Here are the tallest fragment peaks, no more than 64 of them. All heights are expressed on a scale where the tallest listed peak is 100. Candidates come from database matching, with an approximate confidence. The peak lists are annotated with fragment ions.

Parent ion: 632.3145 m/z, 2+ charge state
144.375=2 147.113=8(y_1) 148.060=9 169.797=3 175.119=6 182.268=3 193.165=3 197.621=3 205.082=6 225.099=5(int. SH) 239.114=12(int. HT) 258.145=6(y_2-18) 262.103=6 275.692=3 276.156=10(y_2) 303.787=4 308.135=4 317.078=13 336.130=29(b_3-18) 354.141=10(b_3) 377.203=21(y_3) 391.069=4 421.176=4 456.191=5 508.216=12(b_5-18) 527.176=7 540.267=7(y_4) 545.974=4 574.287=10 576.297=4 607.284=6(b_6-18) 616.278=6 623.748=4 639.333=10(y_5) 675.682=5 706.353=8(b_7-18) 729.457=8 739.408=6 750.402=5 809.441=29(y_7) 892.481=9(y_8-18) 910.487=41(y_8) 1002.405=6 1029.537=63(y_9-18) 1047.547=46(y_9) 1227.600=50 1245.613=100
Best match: ESHTAVVYTEK 99%
Mods: none | Formula: C55H86N14O20 | Precursor mass error: +0.1 ppm | Matched intensity: 53% | Bonds covered: 8 of 10 | Source protein: Host cell factor 1 (Hcfc1, Q61191) | Taxon: Mus musculus | Measured neutral mass: 1262.614 Da

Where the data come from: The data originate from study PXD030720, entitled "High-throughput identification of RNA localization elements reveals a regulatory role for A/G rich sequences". The sample was sourced from Mus musculus. Experimental condition: material: RNA pull-down eluate from differentiated neuronal cell lysate; extract: desthiobiotinylated RNA affinity purification. Cleaved with trypsin. The instrument used was Q Exactive HF. Processing: isotope clusters collapsed and converted to charge 1; other peaks left as measured.